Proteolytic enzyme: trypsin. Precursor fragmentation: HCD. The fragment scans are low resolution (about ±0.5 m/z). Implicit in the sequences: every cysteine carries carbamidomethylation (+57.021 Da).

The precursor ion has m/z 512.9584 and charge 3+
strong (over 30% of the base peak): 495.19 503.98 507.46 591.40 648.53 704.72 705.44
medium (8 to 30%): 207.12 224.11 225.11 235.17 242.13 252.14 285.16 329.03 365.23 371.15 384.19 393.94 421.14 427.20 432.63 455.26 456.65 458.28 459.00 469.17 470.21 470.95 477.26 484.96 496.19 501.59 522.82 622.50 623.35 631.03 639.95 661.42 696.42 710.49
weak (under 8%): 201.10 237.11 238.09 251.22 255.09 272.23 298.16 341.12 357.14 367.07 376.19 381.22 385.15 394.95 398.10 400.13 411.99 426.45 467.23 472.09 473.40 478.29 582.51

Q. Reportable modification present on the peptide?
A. No reportable modification.

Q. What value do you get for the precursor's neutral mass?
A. Computed: 1535.853 Da. Method: (m/z − 1.00728) × 3.

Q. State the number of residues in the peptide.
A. Length: 12 residues.

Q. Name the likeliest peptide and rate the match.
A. KLNHEELTQLRR, 99%

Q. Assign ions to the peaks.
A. b2-H2O (224.11) | b2 (242.13) | b6++ (376.19) | y6++ (393.94) | b7++ or y10+++ (432.63) | y7++ (458.28) | y8++ (522.82) | y9++ (591.40) | b5 (622.50) | y10++ (648.53) | y11++ (704.72)

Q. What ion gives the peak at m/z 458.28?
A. m/z 458.28 corresponds to y7++, i.e. the last 7 residues (ELTQLRR), charge 2+.